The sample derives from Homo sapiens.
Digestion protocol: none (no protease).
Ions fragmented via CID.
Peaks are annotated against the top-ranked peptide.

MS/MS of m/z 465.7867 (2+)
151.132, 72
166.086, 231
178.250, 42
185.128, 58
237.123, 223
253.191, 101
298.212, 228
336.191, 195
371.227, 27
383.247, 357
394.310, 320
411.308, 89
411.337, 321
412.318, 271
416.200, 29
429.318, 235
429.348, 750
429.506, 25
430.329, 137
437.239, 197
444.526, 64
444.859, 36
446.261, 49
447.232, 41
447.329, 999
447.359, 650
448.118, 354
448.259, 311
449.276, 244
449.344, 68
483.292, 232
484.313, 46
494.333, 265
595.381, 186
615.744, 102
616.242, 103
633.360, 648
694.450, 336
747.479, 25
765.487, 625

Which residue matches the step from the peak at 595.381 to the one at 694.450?
Subtraction gives 99.069, which matches the residue mass of valine (V) (99.068).

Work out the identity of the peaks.
y_1 +F 166.086
y_2 +A 237.123
y_3 +V 336.191
y_4 +T 437.239
y_6 +PV 633.360
b_2 +IA 185.128
b_3 +I 298.212
b_5 +PV 494.333
b_6 +T 595.381
b_7 +V 694.450
b_8 +A 765.487
b_8-H2O 747.479
internal-VTVA 371.227

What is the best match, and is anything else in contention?
IAIPVTVAF
Chance of being right: 99%

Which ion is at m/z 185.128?
That's b_2 at m/z 185.128, in other words the first 2 residues (IA), charge 1+.

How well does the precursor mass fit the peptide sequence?
The expected m/z is 465.7866, making the error +0.3 ppm.